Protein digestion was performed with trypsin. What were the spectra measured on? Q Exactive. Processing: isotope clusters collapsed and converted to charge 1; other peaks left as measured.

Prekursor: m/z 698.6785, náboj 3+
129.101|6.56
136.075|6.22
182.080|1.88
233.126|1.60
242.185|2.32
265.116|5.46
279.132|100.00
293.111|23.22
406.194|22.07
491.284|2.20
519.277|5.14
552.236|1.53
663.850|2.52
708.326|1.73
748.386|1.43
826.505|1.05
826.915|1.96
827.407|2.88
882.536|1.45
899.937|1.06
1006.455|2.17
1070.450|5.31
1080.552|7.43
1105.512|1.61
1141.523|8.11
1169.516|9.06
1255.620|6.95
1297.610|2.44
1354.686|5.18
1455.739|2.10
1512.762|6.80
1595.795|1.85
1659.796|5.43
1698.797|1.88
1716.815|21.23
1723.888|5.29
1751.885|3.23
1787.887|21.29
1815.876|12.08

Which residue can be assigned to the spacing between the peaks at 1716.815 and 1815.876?
It works out to 99.061, which fits valine (V) (residue mass 99.068).

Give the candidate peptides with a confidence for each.
YELLKPTSEHGVTGM[+15.9949]GVPY, probability 0.99

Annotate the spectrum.
136.075: imm(Y) | 182.080: y1 | 242.185: internal LK | 265.116: a2 | 279.132: y2 | 293.111: b2 | 406.194: b3 | 491.284: a4 | 519.277: b4 | 552.236: internal PTSEH | 899.937: b17-NH3 2+ | 1255.620: b11 | 1354.686: b12 | 1455.739: b13 | 1512.762: b14 | 1595.795: b15-CH4SO | 1659.796: b15 | 1698.797: b16-H2O | 1716.815: b16 | 1751.885: b17-CH4SO | 1787.887: a17 | 1815.876: b17

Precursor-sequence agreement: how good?
Calculation gives m/z 698.6786, hence an error of -0.1 ppm.

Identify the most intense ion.
That's y2 at m/z 279.132, in other words the last 2 residues (PY), charge 1+.

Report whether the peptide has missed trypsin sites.
None present.